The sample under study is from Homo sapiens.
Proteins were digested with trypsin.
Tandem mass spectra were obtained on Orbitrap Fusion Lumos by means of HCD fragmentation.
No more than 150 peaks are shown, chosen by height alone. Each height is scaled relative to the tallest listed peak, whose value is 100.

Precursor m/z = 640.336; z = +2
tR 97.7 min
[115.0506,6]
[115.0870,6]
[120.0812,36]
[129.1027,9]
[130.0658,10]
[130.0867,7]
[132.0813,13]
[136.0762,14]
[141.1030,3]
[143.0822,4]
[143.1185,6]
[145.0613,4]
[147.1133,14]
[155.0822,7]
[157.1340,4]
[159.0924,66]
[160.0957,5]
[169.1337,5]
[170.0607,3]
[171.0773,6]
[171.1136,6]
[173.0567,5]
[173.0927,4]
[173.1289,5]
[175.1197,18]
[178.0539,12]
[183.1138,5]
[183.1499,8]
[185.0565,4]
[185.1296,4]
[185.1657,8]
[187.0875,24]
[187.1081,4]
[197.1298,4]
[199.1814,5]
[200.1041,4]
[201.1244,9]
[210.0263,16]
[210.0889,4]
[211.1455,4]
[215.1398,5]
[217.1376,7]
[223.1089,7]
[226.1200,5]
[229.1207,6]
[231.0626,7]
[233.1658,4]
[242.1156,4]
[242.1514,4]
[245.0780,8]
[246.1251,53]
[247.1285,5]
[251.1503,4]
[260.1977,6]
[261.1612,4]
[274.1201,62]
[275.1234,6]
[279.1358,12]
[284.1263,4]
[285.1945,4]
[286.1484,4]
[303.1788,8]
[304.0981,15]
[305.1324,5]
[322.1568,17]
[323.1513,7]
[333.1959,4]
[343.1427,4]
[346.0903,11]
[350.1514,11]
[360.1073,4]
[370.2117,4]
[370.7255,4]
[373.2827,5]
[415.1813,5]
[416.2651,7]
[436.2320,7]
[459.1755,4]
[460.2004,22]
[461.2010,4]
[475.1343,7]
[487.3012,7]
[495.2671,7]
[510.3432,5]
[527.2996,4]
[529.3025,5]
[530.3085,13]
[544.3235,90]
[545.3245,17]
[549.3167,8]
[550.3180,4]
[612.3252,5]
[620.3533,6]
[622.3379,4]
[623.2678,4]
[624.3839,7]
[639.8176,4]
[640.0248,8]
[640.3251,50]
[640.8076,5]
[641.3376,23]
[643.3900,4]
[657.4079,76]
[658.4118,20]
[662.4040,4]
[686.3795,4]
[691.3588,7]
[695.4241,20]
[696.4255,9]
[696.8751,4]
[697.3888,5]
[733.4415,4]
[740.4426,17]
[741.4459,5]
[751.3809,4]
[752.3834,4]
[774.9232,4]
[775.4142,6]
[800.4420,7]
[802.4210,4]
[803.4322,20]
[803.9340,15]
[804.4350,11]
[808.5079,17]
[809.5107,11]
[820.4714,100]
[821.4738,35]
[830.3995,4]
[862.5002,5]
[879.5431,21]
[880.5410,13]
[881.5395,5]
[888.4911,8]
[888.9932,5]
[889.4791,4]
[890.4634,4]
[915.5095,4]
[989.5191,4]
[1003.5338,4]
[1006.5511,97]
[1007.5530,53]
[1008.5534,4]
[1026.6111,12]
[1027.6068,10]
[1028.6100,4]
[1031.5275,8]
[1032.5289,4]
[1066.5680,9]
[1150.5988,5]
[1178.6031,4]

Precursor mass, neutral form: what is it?
Take the m/z, subtract 1.00728, multiply what remains by 2, and you get 1278.657 Da.

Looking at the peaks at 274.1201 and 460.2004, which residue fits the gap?
The spacing of 186.0803 matches tryptophan (W), whose residue mass is 186.0793.

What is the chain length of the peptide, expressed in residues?
The peptide has 11 residues.

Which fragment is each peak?
y1 +R (175.1197); y3 +GA (303.1788); y4 +L (416.2651); y5 +A (487.3012); y6 +G (544.3235); y7 +I (657.4079); y8 +Y (820.4714); y9 +W (1006.5511); b2 +SW (274.1201); b3 +W (460.2004); b4 +Y (623.2678); y6-NH3 (527.2996); y9-NH3 (989.5191); y9-NH3(2+) (495.2671); a2 (246.1251); internal IG-CO (143.1185); internal AL-CO (157.1340); internal IG (171.1136); internal AL (185.1296); internal IGA (242.1514); internal WY-CO (322.1568); internal WY (350.1514); immonium Y (136.0762); immonium W (159.0924); immonium W M+1 (160.0957); a2 M+1 (247.1285); b2 M+1 (275.1234); b3 M+1 (461.2010); y6 M+1 (545.3245); y7 M+1 (658.4118); y8 M+1 (821.4738); y9 M+1 (1007.5530); y9 M+2 (1008.5534)

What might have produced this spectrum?
SWWYIGALGAR
Probability correct: 0.99